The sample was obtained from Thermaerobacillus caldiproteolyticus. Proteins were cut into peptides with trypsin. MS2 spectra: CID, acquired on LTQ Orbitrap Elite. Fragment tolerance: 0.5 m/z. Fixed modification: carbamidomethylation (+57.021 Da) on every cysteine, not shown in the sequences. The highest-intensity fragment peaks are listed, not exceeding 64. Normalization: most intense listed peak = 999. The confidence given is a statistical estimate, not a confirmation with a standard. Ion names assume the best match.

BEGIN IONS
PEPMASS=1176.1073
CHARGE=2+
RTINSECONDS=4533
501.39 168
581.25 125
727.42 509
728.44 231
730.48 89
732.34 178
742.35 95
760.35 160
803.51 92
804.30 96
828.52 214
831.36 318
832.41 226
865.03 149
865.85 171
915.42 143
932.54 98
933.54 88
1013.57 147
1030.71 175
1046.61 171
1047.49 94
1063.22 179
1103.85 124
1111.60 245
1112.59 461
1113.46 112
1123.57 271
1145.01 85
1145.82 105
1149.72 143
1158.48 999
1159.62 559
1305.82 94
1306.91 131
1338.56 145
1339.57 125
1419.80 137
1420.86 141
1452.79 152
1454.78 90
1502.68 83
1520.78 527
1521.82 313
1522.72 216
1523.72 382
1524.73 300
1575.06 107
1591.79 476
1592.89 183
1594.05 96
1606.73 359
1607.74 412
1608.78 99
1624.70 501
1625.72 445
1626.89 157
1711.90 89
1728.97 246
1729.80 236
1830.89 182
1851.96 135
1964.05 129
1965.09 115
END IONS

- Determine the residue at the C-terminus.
  Lysine, K.

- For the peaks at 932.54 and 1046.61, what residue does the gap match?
  It works out to 114.07, which fits asparagine (N) (residue mass 114.04).

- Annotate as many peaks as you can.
  - 501.39: y4
- 727.42: y6
- 728.44: y6 13C
- 732.34: a7
- 742.35: b7-H2O
- 760.35: b7
- 828.52: y7
- 831.36: b8
- 865.03: y15^2
- 915.42: y16^2 or b9-NH3
- 932.54: b9
- 1013.57: y9
- 1046.61: b10
- 1047.49: b10 13C
- 1158.48: b11-NH3
- 1159.62: b11-NH3 13C
- 1305.82: y11
- 1338.56: b12
- 1339.57: b12 13C
- 1419.80: y12
- 1420.86: y12 13C
- 1520.78: y13
- 1521.82: y13 13C
- 1523.72: b14
- 1524.73: b14 13C
- 1591.79: y14
- 1592.89: y14 13C
- 1606.73: b15-H2O
- 1624.70: b15
- 1625.72: b15 13C
- 1711.90: y15-NH3
- 1728.97: y15
- 1729.80: y15 13C

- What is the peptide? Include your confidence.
  GAVFFTHATNEYNATPEILKK (confidence 99%)

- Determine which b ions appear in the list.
  b7, b8, b9, b10, b12, b14 and b15.

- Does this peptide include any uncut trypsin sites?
  1, namely after K20.

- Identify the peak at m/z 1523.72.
  Ion: b14. m/z: 1523.72. Corresponds to the first 14 residues (GAVFFTHATNEYNA), charge 1+.